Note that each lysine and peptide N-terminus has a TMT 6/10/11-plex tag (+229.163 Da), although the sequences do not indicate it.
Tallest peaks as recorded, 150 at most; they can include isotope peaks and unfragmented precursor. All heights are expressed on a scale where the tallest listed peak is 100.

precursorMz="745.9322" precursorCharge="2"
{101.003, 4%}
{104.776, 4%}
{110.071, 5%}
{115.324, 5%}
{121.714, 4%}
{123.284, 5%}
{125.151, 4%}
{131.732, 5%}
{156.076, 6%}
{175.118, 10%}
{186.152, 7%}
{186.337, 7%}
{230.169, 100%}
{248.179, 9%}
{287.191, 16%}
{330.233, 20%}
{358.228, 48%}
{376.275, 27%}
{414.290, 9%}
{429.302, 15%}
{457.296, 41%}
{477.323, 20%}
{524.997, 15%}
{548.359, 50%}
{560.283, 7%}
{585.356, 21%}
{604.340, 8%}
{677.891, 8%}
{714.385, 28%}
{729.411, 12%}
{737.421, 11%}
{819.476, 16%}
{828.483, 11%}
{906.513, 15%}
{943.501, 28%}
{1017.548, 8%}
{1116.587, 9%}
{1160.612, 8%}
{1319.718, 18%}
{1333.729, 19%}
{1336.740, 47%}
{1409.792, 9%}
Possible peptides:
* GAVQSGVDATK [0.99]
Modifications: only the fixed ones; Theoretical neutral mass: 1489.8506 Da; Intensity explained: 64%; Backbone bonds with an ion: 10 of 10; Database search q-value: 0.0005; Observed mass: 1489.850 Da; Stretches of unproven order: none
Peak annotations:
* 230.169 = intact tag
* 287.191 = b1
* 330.233 = a2
* 358.228 = b2
* 376.275 = y1
* 429.302 = a3
* 457.296 = b3
* 477.323 = y2
* 548.359 = y3
* 585.356 = b4
* 729.411 = b6
* 737.421 = prec-17(2+)
* 819.476 = y6
* 828.483 = b7
* 906.513 = y7
* 943.501 = b8
* 1017.548 = y8-17

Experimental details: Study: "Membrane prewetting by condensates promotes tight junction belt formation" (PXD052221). In terms of species, the sample is from Canis lupus familiaris. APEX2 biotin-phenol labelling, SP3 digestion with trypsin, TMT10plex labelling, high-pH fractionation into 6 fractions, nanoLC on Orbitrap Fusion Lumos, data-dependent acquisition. Sample conditions: strain: MDCK-II. Digestion: trypsin. The instrument in this experiment was Orbitrap Fusion Lumos.